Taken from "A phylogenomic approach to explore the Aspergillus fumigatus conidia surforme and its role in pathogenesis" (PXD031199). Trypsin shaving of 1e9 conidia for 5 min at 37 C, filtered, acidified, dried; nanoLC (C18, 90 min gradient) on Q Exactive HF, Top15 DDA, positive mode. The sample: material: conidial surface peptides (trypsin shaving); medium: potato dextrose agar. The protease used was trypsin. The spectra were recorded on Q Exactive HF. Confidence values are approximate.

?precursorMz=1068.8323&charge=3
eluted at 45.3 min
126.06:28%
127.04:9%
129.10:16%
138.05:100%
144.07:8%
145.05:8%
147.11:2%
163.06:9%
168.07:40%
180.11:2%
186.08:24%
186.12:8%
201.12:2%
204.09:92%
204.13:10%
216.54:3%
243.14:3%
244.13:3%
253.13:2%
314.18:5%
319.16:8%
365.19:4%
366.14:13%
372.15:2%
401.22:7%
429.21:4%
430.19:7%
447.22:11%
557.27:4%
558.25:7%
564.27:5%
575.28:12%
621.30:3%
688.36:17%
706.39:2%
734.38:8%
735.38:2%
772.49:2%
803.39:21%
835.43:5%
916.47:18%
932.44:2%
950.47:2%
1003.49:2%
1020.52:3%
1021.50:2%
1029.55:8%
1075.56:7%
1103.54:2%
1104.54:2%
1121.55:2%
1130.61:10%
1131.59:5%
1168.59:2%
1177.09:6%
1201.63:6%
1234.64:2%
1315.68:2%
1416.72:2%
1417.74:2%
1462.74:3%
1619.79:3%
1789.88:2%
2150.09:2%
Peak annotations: 147.11: y1 +K, 204.13: y2 +G, 319.16: y3 +D, 447.22: y4 +Q, 575.28: y5 +Q, 688.36: y6 +I, 803.39: y7 +D, 916.47: y8 +I, 1029.55: y9 +I, 1130.61: y10 +T, 1201.63: y11 +A, 1315.68: y12 +N, 1416.72: y13 +T, 314.18: b4, 401.22: b5 +S, 564.27: b6 +Y, 621.30: b7 +G, 734.38: b8 +L, 835.43: b9 +T, 1020.52: b11 +NA, 1121.55: b12 +T, 1234.64: b13 +I, 1462.74: b15 +ID, 129.10: y1-H2O, 186.12: y2-H2O, 429.21: y4-H2O, 430.19: y4-NH3, 557.27: y5-H2O, 558.25: y5-NH3, 932.44: b10-NH3, 1003.49: b11-NH3, 1103.54: b12-H2O, 1104.54: b12-NH3, 706.39: a8, 138.05: ox HexNAc fragment, 144.07: ox HexNAc fragment, 168.07: ox HexNAc-2H2O, 186.08: ox HexNAc-H2O, 204.09: ox HexNAc, 366.14: ox HexHexNAc, 1075.56: Y0^2, 1177.09: Y1^2, 2150.09: Y0, 243.14: int. GGK, 372.15: int. QQD
Top hit: AGGKSYGLTN[Glycan:HexNAc2Hex4]ATIIDIQQDGK
Conf.: 0.90
Elemental formula: C132H218N28O63 | Error: +1.1 ppm | Explained intensity: 85% | Cleavages seen: 17 of 20 | Source protein: Aspergillopepsin, putaitve (AFUA_7G01200, Q4WAG2) | Protein positions: 238-258 | Precursor neutral mass: 3203.475 Da | Order not shown by the fragments: A1-K4